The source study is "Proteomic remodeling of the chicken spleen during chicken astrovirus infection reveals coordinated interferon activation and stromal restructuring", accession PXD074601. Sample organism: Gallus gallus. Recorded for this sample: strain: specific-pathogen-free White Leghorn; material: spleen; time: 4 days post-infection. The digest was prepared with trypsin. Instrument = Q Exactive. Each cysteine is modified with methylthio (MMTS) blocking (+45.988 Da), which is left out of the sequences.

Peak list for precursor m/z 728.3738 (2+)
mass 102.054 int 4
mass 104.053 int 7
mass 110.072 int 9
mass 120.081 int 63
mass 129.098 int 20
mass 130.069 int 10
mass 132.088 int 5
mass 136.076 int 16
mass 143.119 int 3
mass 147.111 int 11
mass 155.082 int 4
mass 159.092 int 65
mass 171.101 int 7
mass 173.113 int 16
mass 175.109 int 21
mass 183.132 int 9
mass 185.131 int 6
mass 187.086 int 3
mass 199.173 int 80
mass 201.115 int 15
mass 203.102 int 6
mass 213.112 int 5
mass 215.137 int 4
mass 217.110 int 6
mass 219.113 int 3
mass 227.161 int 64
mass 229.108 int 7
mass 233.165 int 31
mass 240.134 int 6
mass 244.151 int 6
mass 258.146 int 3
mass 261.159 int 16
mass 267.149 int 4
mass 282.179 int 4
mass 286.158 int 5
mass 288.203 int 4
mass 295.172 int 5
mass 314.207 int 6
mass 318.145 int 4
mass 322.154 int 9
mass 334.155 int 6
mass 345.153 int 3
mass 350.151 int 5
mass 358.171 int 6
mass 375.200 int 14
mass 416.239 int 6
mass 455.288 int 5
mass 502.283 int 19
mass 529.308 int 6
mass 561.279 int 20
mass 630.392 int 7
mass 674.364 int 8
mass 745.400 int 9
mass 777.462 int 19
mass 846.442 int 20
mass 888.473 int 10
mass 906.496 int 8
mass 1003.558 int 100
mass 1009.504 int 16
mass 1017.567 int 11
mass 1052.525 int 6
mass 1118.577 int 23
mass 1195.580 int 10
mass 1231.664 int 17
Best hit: IFWYTALWNNK (0.99)
Modified residues: none; Mass error: -1.1 ppm; Cleavages seen: 9 of 10; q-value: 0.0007; Protein match: Glutathione S-transferase 2 (GSTM2, P20136); Neutral mass: 1454.733 Da; Residues whose order the peaks leave open: I1-F2
Fragment assignments: 147.111 is y1, 375.200 is y3, 561.279 is y4, 674.364 is y5, 745.400 is y6, 846.442 is y7, 1009.504 is y8, 261.159 is b2, 1195.580 is b9, 358.171 is y3-NH3, 233.165 is a2, 120.081 is imm(F), 136.076 is imm(Y), 159.092 is imm(W)